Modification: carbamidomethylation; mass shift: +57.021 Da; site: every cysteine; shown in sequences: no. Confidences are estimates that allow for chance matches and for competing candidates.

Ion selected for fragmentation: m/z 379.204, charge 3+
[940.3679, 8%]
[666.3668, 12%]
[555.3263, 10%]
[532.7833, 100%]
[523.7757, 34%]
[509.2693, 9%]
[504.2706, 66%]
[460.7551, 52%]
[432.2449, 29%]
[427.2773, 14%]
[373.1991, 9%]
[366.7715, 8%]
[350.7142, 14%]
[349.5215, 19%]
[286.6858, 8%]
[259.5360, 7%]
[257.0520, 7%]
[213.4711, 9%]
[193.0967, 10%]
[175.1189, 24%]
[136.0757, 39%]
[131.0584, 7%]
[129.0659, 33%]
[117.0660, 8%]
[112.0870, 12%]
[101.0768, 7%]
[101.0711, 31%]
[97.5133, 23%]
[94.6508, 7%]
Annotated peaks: 101.0711 a_2 | 112.0870 Imm-R-17 | 129.0659 b_2 | 136.0757 Imm-Y | 175.1189 y_1 | 286.6858 y_4(2+) | 350.7142 y_5(2+) | 373.1991 prec-18(3+) | 427.2773 y_3-17 | 432.2449 y_6(2+) | 460.7551 y_7(2+) | 504.2706 y_8(2+) | 523.7757 y_9-18(2+) | 532.7833 y_9(2+)
Assignment: AGSGYQQLRR (almost certain, 99%)
PTMs: none
Elemental formula: C47H78N18O15
Calculated mass: 1134.5894 Da
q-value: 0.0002
Stretches of unproven order: Q7-R9

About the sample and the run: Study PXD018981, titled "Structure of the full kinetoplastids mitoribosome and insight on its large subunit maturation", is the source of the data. Species listed for the study: Leishmania tarentolae and Trypanosoma cruzi cruzi. The protein sample was treated with trypsin for digestion. Note that the instrument was Q Exactive.